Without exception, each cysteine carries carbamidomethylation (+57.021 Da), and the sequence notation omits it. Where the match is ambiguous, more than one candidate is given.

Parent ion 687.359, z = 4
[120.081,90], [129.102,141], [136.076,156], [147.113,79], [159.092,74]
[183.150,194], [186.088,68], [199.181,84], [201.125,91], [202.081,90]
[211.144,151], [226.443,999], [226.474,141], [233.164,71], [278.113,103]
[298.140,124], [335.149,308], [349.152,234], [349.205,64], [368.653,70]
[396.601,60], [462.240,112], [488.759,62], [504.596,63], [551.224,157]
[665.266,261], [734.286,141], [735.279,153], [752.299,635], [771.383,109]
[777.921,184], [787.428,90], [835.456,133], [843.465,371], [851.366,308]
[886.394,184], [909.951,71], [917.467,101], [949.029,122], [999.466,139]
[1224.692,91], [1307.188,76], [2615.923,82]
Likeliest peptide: YNALKTPDKLQQATLPIVSNTDCR
Estimated confidence: 0.90
Close rivals: none
Formula: C118H196N34O39S; Calculated mass: 2745.4120 Da; Intensity explained: 48%; Cleavages seen: 8 of 23; Protein match: Chymotrypsinogen B (P00767); Measured neutral mass: 2745.407 Da; Residues the ladder does not order: Y1-N2, L4-L15, P16-I17, T21-D22, C23-R24
Explained peaks: y2 = 335.149 | y4 = 551.224 | y5 = 665.266 | y6 = 752.299 | y7 = 851.366 | b2 = 278.113 | b3 = 349.152 | b15++ = 843.465 | y6-H2O = 734.286 | b14-H2O++ = 777.921 | internal-LP-CO = 183.150 | internal-NA = 186.088 | internal-SN = 202.081 | internal-LP = 211.144 | Imm-Y = 136.076

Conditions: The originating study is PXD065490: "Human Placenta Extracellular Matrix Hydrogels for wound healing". Source organism: Homo sapiens. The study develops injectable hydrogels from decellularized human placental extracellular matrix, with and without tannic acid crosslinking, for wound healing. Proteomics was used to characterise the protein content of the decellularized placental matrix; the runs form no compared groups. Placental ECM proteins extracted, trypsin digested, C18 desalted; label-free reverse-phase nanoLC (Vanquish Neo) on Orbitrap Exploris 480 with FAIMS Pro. Conditions of this sample: material: decellularized placental extracellular matrix. Protein digestion was performed with trypsin. Note that the instrument was Orbitrap Exploris 480.